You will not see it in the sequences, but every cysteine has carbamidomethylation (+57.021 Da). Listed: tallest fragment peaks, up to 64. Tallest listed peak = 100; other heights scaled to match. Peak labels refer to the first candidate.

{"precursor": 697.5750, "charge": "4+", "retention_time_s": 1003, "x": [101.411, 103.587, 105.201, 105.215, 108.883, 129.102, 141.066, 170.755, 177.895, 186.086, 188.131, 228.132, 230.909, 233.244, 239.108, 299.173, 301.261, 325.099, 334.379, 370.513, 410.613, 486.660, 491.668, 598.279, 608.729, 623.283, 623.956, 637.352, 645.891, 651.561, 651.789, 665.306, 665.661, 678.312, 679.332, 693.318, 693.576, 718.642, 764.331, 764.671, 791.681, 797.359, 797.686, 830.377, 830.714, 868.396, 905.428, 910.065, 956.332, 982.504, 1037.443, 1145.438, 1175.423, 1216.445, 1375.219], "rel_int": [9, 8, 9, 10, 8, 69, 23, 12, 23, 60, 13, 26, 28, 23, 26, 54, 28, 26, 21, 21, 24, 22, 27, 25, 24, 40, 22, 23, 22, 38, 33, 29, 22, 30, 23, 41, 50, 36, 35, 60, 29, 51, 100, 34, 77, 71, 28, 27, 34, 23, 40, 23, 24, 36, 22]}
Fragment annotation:
* 956.332 = y7
* 1216.445 = y9 +PY
* 608.729 = y9^2
* 718.642 = y17^3
* 764.331 = y18^3 +H
* 797.359 = y19^3 +V
* 830.377 = y20^3 +V
* 186.086 = b2 +AN
* 299.173 = b3 +L
* 129.102 = y1-H2O
* 693.318 = precursor-NH3^4
* 764.671 = y18^3 isotope
* 797.686 = y19^3 isotope
* 830.714 = y20^3 isotope
Proposed peptide: ANLVVHQRTHTGEKPYECCECAK, probability 90%
Modifications: only the fixed ones
Theoretical neutral mass: 2786.2687 Da
Mass error: +0.8 ppm
Share of listed intensity explained: 41%
Measured neutral mass: 2786.271 Da
Stretches of unproven order: A1-N2, Q7-K14, P15-Y16, E17-K23

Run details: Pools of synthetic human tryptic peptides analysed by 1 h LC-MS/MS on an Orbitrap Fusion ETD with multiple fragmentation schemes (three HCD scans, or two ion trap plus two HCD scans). Sample conditions: run type: standard. Fragmentation: HCD. Origin: chemical peptide synthesis.